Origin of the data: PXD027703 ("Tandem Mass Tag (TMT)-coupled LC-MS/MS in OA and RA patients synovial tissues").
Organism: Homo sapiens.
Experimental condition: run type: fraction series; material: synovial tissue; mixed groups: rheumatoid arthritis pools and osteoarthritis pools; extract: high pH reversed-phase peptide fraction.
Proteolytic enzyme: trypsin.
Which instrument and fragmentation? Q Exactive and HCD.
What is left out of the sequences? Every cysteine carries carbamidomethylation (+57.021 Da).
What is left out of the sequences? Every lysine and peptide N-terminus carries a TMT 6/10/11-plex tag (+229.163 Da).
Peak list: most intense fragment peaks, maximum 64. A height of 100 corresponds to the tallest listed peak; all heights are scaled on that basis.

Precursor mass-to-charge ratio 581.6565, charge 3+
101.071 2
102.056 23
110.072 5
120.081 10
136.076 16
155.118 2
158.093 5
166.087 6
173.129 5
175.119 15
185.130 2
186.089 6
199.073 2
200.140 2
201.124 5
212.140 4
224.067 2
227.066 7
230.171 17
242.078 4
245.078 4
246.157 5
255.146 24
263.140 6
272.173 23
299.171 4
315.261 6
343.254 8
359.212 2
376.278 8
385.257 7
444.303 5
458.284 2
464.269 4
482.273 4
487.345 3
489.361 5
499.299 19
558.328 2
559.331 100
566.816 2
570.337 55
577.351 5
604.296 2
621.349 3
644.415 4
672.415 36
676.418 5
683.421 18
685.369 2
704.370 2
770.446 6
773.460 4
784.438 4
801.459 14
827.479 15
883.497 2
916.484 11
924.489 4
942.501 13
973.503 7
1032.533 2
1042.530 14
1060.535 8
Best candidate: ITDIEN(+0.98)GSLANIPR
Confidence in the match: 99%
Modifications: deamidation on N6
Chemical formula: C72[13C]4H128N19[15N]O26
Matched intensity: 79%
Bonds covered: 13 of 13
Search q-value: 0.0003
From protein: Asporin (ASPN, Q9BXN1)
Species: Homo sapiens
Peak assignments:
ion	m/z
imm E	102.056
y1-17	158.093
internal SL-28	173.129
y1	175.119
internal LA	185.130
internal AN	186.089
internal SL	201.124
internal EN(+0.98)-18	227.066
whole tag	230.171
internal EN(+0.98)	245.078
y2-17	255.146
y2	272.173
internal LAN	299.171
a1	315.261
b1	343.254
y3	385.257
b2	444.303
y4-17	482.273
y4	499.299
b3	559.331
y5	570.337
a4	644.415
b4	672.415
y6	683.421
a5	773.460
b5	801.459
y8	827.479
b6	916.484
y9-18	924.489
y9	942.501
b7	973.503
b8-18	1042.530
b8	1060.535